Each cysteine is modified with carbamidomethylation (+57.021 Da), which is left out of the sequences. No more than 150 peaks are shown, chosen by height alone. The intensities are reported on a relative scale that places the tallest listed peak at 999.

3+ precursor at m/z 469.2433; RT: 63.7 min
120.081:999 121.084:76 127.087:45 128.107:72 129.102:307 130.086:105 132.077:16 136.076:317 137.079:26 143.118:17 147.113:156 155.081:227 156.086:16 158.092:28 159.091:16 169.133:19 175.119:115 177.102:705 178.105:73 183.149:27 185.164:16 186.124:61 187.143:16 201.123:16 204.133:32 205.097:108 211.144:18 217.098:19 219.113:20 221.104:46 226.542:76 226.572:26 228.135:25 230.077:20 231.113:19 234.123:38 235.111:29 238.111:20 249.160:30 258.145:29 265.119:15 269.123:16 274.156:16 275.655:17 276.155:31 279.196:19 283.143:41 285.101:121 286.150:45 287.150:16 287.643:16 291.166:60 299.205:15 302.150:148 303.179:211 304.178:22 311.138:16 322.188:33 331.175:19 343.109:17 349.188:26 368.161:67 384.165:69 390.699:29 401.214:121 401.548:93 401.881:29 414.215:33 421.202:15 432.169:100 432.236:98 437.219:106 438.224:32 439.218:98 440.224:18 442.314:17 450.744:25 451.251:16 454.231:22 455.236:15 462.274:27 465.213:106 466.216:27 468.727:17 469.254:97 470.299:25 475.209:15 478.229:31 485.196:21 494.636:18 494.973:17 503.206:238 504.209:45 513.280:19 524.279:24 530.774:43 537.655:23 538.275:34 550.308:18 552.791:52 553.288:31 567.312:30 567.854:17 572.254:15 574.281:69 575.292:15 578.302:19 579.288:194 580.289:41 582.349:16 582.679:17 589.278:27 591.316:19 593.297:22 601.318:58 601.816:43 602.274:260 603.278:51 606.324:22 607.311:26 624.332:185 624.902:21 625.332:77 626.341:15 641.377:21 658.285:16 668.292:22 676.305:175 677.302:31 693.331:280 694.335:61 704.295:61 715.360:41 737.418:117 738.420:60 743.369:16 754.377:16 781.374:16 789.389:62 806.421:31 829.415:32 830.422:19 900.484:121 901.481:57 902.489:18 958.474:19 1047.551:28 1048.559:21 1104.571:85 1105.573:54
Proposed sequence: GFPGFYIGKYEK (99%)
Chemical formula: C70H96N14O17
Theoretical neutral mass: 1404.7078 Da
Intensity explained: 55%
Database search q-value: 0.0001
From protein: Acyl-CoA dehydrogenase (Ferpe_0708, H9UBD8)
Neutral mass: 1404.708 Da
Peak annotations: 120.081 (Imm-F); 121.084 (Imm-F M+1); 127.087 (internal-PG-CO); 129.102 (y1-H2O); 130.086 (y1-NH3); 136.076 (Imm-Y); 137.079 (Imm-Y M+1); 147.113 (y1); 155.081 (internal-PG); 156.086 (internal-PG M+1); 177.102 (a2); 178.105 (a2 M+1); 186.124 (internal-GK); 205.097 (b2); 258.145 (y2-H2O); 274.156 (a3); 276.155 (y2); 283.143 (internal-FY-CO); 299.205 (internal-IGK); 302.150 (b3); 311.138 (internal-FY); 349.188 (internal-GKY); 368.161 (internal-GFY); 401.214 (y10^3); 401.548 (y10^3 M+1); 401.881 (y10^3 M+2); 439.218 (y3); 440.224 (y3 M+1); 450.744 (y7^2); 462.274 (internal-YIGK); 465.213 (internal-PGFY); 466.216 (internal-PGFY M+1); 478.229 (internal-GKYE); 524.279 (y8^2); 552.791 (y9^2); 553.288 (y9^2 M+1); 567.312 (y4); 601.318 (y10^2); 601.816 (y10^2 M+1); 606.324 (y5-H2O); 607.311 (y5-NH3); 624.332 (y5); 625.332 (y5 M+1); 626.341 (y5 M+2); 737.418 (y6); 738.420 (y6 M+1); 900.484 (y7); 901.481 (y7 M+1); 902.489 (y7 M+2); 1047.551 (y8); 1048.559 (y8 M+1); 1104.571 (y9); 1105.573 (y9 M+1)
Probable second peptide in the scan: M[+15.9949]HFAVINFEQR [z=3] - 175.119 (y1); 285.101 (b2); 303.179 (y2); 432.169 (b3); 503.206 (b4); 579.288 (y4); 602.274 (b5); 693.331 (y5); 715.360 (b6); 806.421 (y6)

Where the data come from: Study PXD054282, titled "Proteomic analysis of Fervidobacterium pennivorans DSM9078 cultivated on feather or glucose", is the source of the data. The sample was sourced from Fervidobacterium pennivorans DSM 9078. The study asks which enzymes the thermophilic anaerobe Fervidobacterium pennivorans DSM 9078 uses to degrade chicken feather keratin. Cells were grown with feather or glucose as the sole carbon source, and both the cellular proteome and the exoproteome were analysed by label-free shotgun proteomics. Experimental condition: strain: DSM 9078; genome: CP003260. The proteins were cleaved with trypsin. The instrument was Orbitrap Exploris 480.